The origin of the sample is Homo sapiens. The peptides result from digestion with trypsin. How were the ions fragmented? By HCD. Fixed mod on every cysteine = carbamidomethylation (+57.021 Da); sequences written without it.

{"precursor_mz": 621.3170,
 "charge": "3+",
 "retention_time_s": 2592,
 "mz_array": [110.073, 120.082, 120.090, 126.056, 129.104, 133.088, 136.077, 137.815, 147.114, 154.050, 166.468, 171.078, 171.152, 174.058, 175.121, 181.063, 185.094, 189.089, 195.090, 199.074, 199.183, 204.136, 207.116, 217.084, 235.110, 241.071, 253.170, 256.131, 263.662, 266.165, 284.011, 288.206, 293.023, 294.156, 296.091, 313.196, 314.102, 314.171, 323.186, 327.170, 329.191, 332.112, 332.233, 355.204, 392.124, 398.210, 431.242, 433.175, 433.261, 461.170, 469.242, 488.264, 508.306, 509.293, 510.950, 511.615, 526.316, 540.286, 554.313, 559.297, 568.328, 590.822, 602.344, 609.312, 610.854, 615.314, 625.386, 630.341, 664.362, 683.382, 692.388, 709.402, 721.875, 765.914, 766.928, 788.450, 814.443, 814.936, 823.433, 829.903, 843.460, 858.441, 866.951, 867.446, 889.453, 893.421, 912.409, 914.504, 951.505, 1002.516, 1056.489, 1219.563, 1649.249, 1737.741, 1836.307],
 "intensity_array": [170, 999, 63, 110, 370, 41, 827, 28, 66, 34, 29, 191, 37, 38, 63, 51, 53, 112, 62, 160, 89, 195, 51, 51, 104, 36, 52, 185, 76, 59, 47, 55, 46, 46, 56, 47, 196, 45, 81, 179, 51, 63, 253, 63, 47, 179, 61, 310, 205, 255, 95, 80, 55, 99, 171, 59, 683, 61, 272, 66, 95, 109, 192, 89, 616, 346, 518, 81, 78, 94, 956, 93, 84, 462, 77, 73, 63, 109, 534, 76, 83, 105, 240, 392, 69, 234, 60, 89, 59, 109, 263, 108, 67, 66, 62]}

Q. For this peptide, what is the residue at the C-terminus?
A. It is lysine (K).

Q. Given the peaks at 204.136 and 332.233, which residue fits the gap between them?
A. The distance between the peaks is 128.097, which fits the residue mass of lysine (K), 128.095.

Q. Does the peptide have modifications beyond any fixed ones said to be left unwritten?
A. No modification to report.

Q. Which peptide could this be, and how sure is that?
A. ESDFYLRYYVGHKGK
Assignment confidence: 99%

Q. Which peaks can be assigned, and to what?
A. H immonium = 110.073, F immonium = 120.082, y1-H2O = 129.104, Y immonium = 136.077, y1 = 147.114, a2 = 189.089, internal GH = 195.090, b2-H2O = 199.074, y2 = 204.136, b2 = 217.084, y5++ = 263.662, internal HK = 266.165, y6++ = 313.196, b3-H2O = 314.102, internal GHK = 323.186, b3 = 332.112, y3 = 332.233, internal YLR = 433.261, b4-H2O = 461.170, y5-NH3 = 509.293, y12+++ = 510.950, y5 = 526.316, y9++ = 554.313, y10-NH3++ = 602.344, y10++ = 610.854, prec-H2O+++ = 615.314, y6 = 625.386, y11++ = 692.388, y12++ = 765.914, y7 = 788.450, y13++ = 823.433, b13++ = 829.903, y14-NH3++ = 858.441, y14++ = 866.951, y14++ isotope = 867.446, b7-H2O = 893.421, y8 = 951.505, b8-H2O = 1056.489, b9-H2O = 1219.563